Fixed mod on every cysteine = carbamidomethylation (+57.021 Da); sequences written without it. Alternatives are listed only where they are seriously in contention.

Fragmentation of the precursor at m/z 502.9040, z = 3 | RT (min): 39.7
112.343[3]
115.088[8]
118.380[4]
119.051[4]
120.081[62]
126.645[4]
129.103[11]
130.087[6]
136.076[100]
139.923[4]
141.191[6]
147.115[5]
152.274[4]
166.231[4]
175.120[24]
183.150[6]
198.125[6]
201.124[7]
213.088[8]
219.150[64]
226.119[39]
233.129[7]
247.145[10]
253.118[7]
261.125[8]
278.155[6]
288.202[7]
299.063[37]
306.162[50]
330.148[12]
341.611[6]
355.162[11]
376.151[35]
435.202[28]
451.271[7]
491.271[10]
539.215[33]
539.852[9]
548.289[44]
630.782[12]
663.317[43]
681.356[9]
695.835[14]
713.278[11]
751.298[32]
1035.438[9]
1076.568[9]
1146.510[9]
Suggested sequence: FVPQENEDLEMR (high)
Elemental formula: C64H99N17O23S | Precursor error: +5.4 ppm | Cleavages seen: 7 of 11 | From protein: SH3 and cysteine-rich domain-containing protein (STAC, Q99469) | Protein positions: 296-307 | Residues the ladder does not order: F1-V2, P3-Q4, E5-E7
Peaks accounted for:
120.081: F immonium
175.120: y1
198.125: int. PQ-CO
219.150: a2
226.119: int. PQ
247.145: b2
306.162: y2
355.162: int. PQE
435.202: y3
548.289: y4
630.782: y10++
663.317: y5
713.278: int. PQENED
1035.438: y8

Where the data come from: Species sampled: Homo sapiens. Enzyme used for proteolysis: trypsin. The fragments were produced by HCD.